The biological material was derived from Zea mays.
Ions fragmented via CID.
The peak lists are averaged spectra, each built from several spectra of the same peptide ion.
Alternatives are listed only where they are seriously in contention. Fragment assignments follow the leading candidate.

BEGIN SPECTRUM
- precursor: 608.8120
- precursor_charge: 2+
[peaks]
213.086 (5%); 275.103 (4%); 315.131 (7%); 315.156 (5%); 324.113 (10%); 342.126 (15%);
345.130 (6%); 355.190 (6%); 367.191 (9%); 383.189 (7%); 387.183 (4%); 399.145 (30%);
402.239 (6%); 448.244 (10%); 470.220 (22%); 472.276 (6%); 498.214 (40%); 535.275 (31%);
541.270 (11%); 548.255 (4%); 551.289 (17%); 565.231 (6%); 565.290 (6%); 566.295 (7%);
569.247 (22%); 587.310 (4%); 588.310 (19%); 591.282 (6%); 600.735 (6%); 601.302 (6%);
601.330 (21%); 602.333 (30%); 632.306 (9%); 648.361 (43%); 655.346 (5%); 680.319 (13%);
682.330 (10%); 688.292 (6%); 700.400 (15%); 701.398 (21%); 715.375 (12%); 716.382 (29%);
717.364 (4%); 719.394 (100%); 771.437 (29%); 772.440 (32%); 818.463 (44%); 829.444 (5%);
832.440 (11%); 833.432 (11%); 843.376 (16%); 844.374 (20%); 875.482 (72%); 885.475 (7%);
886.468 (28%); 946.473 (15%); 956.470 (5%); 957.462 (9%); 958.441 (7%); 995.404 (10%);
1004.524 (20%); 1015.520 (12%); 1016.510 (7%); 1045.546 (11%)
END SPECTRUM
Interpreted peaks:
y4	448.244
y5	535.275
y6	648.361
y7	719.394
y8	818.463
y9	875.482
y10	1004.524
y11^2	551.289
b2	213.086
b3	342.126
b4	399.145
b5	498.214
b6	569.247
b7	682.330
b3-H2O	324.113
a5	470.220
int(PEGV)	383.189
Ranked matches:
* DPEGVAISATTR	0.99
Molecular formula: C50H85N15O20
Monoisotopic mass: 1215.6095 Da
Share of listed intensity explained: 48%
Bond coverage: 8 of 11
Residues whose order the peaks leave open: A9-R12